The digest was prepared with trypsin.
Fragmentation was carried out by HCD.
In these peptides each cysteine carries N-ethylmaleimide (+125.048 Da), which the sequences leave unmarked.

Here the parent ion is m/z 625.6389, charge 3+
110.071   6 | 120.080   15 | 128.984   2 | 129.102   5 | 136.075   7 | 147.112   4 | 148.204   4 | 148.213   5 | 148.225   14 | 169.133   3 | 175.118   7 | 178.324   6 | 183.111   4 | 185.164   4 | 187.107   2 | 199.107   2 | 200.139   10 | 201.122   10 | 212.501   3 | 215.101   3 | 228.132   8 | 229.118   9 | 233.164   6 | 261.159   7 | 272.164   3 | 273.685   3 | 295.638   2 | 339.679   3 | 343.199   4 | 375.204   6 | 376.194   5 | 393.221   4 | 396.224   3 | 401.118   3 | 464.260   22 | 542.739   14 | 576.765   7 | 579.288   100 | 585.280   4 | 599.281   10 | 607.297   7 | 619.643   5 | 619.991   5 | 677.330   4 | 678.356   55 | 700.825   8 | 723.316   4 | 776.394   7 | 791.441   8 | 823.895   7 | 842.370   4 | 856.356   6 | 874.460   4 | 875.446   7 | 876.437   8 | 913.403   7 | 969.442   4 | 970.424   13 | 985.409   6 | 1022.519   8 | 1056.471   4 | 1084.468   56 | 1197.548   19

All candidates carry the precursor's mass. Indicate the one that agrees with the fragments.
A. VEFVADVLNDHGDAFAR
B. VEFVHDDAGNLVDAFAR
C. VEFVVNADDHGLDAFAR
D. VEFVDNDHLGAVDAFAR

The answer is VEFVHDDAGNLVDAFAR, option B.

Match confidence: 99%
Explained peaks: 110.07 is imm(H), 120.08 is imm(F), 175.12 is y(1), 187.11 is internal-VD-CO, 200.14 is internal-NL-CO, 201.12 is a(2), 215.10 is internal-VD, 228.13 is internal-NL, 229.12 is b(2), 339.68 is y(6)^2+, 393.22 is y(3), 396.22 is y(7)^2+, 464.26 is y(4), 542.74 is b(10)^2+, 579.29 is y(5), 599.28 is b(11)^2+, 619.64 is precursor-H2O^3+, 678.36 is y(6), 700.83 is y(13)^2+, 791.44 is y(7), 823.90 is y(15)^2+, 842.37 is b(7), 913.40 is b(8), 970.42 is b(9), 1056.47 is a(10), 1084.47 is b(10), 1197.55 is b(11)